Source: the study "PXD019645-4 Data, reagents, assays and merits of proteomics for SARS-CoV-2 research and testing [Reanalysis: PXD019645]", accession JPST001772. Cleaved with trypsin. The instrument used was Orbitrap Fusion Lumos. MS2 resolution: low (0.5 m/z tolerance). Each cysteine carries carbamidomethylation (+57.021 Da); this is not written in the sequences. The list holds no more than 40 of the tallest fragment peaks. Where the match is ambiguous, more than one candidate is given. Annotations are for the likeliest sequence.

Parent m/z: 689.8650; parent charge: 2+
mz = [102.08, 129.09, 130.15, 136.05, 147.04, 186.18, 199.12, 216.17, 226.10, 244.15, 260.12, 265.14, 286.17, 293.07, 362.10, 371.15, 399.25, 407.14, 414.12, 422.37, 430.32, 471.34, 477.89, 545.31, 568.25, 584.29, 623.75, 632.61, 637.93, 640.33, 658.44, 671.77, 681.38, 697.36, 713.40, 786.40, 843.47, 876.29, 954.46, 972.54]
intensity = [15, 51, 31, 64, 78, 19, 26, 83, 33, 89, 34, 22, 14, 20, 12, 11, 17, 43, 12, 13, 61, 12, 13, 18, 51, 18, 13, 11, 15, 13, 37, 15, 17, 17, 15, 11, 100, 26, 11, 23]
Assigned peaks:
147.04 → y(1)
260.12 → y(2)
430.32 → y(4)
545.31 → y(5)
658.44 → y(6)
786.40 → y(7)
843.47 → y(8)
422.37 → y(8)++
972.54 → y(9)
568.25 → y(10)++
244.15 → b(2)
407.14 → b(3)
129.09 → y(1)-H2O
640.33 → y(6)-H2O
954.46 → y(9)-H2O
477.89 → y(9)-H2O++
226.10 → b(2)-H2O
216.17 → a(2)
136.05 → immonium Y
Top hit: NEYEGKLDGLIK [secure]
Modifications: none
Chemical formula: C61H99N15O21
Calculated mass: 1377.7140 Da
Error: +1.1 ppm
Matched intensity: 70%
Bonds covered: 9 of 11
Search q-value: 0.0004
Stretches of unproven order: N1-E2, G9-L10